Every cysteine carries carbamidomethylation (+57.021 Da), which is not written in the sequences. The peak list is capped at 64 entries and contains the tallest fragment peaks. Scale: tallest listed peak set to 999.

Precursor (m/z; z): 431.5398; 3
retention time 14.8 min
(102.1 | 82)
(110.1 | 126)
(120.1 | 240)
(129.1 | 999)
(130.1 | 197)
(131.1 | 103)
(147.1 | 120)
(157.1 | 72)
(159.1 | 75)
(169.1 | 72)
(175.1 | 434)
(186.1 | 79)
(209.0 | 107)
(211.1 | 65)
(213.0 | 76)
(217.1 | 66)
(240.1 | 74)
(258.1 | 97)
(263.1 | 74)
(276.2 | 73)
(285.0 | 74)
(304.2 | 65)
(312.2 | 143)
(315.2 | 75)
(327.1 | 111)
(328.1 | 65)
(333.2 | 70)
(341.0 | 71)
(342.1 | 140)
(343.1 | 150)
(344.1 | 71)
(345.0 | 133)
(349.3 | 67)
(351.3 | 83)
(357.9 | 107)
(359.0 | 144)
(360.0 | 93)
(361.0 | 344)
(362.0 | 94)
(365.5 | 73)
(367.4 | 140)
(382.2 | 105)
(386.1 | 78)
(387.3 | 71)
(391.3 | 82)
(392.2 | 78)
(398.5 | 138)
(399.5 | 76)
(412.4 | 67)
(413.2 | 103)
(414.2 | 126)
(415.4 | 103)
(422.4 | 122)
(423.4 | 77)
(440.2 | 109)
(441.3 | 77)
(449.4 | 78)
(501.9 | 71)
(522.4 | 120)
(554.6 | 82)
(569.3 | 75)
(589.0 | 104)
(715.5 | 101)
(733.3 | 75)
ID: GKFDEM[Oxidation]EKHR
ID confidence: 0.99
Runners-up: none found
PTMs: oxidation on M6
Calculated monoisotopic mass: 1291.5979 Da
Matched intensity: 21%
Bond coverage: 7 of 9
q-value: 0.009
Protein: Nexilin (Nexn, Q7TPW1)
Species: Mus musculus
Precursor neutral mass: 1291.598 Da
Order not fixed by the main ion series: G1-K2, D4-E5
Annotated peaks: {"175.1": "y(1)", "120.1": "imm. F", "359.0": "y(5)++", "312.2": "y(2)", "110.1": "imm. H", "440.2": "y(3)", "554.6": "y(8)++", "186.1": "b(2)", "569.3": "y(4)", "169.1": "b(2)-NH3", "333.2": "b(3)"}

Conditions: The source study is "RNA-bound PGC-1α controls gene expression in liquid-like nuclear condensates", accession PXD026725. The origin of the sample is Mus musculus. The sample was digested using trypsin. MS2 resolution: low (0.5 m/z tolerance).